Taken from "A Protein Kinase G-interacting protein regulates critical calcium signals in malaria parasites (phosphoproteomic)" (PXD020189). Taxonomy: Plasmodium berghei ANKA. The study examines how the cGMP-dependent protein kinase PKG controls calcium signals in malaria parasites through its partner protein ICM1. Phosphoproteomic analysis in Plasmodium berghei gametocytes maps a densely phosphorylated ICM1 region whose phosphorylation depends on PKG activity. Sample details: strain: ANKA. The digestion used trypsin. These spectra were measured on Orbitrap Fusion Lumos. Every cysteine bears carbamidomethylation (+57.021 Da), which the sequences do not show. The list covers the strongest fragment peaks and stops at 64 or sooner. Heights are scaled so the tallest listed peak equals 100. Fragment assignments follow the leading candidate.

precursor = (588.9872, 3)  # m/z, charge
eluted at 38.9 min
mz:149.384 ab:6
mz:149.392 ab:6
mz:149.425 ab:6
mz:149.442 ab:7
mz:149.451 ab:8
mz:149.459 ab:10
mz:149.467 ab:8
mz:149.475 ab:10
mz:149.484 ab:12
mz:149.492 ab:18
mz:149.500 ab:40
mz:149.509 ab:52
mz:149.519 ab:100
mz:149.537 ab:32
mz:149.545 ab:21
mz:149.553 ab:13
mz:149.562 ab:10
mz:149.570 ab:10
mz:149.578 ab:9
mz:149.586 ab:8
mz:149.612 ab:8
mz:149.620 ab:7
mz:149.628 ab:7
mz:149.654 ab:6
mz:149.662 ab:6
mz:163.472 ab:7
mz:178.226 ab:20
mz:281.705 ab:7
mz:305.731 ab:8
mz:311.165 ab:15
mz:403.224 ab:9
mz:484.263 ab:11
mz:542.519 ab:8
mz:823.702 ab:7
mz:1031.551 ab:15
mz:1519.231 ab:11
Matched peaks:
y9	1031.551
b4	484.263
b5²⁺ +H	311.165
b7²⁺ +IA	403.224
Proposed peptide: RNNVHIASLTQNEIR
How sure: highly likely
PTMs: none; Bonds covered: 4 of 14; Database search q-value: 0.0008; From protein: Pre-mRNA-processing-splicing factor 8, putative (PBANKA_1003100, A0A509AMF6); Protein positions: 2548-2562; Species: Plasmodium berghei; Measured neutral mass: 1763.940 Da; Order taken from the database: R1-V4, S8-R15